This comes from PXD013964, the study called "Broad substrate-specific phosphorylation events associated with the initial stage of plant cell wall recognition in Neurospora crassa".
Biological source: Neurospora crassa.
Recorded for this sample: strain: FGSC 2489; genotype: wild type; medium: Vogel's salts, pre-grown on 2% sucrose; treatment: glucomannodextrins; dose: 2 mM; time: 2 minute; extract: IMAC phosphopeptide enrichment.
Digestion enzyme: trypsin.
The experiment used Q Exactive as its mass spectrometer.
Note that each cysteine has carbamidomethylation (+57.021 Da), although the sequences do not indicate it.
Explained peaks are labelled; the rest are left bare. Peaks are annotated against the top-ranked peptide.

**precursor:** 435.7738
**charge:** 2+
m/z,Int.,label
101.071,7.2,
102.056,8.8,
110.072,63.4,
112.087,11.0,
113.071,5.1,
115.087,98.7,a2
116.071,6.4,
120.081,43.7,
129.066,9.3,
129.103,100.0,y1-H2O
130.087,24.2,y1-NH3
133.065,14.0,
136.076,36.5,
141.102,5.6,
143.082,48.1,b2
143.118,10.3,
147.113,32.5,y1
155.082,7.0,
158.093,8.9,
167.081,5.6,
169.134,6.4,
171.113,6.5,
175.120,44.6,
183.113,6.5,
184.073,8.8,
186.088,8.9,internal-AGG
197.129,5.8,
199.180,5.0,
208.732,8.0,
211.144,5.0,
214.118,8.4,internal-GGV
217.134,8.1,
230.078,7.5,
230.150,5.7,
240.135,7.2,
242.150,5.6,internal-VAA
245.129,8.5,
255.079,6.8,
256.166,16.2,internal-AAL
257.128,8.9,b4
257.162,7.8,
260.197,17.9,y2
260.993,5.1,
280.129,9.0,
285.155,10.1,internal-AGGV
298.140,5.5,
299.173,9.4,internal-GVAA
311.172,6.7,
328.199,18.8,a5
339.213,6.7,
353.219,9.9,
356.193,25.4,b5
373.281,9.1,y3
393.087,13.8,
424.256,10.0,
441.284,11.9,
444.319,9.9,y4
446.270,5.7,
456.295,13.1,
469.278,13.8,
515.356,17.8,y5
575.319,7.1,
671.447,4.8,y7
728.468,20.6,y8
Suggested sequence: AAGGVAALLK (almost certain)
Molecular formula: C39H71N11O11 | Calculated monoisotopic mass: 869.5335 Da | Precursor mass error: -0.5 ppm | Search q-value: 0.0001 | Protein: Sterol 24-C-methyltransferase erg-4 (erg-4, Q9P3R1) | Location: 29-38 | Precursor neutral mass: 869.533 Da